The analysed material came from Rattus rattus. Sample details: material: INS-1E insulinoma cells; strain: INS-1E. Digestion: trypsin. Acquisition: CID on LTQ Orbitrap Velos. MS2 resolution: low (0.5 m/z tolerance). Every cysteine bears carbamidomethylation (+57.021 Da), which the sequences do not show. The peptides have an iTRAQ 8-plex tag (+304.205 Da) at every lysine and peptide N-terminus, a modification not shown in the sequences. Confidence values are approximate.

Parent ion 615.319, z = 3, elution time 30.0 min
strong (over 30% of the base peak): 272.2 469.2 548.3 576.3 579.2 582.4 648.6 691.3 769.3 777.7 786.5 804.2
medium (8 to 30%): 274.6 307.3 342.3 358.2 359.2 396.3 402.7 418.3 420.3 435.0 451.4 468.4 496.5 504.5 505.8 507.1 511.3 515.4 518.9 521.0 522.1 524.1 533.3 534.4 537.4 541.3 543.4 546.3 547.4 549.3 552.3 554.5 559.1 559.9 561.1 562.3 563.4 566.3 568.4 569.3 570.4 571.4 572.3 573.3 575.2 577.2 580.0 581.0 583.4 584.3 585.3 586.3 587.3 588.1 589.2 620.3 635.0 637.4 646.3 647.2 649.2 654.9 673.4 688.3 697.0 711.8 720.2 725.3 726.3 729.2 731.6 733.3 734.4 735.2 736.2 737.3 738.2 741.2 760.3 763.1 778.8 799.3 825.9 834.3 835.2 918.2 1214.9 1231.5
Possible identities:
1) SEVALNGQQPEDPR - 0.99
PTMs: only the fixed ones
Chemical formula: C70[13C]7H126N23[15N]O28
Share of listed intensity explained: 20%
Bonds covered: 7 of 13
Protein: Similar to human chromosome 6 open reading frame 132 (C9h6orf132, A0A8I6A9H1)
Location: 260-273
Measured neutral mass: 1842.935 Da
Order not fixed by the main ion series: S1-V3, N6-G7, P10-D12, P13-R14
Ions assigned: 272.2 [y2]; 741.2 [y6]; 435.0 [y7^2]; 620.3 [b3]; 691.3 [b4]; 804.2 [b5]; 552.3 [b8^2]; 1231.5 [b9]; 777.7 [b12-H2O^2]; 521.0 [b2 or y9^2]; 786.5 [b12^2 or b5-H2O]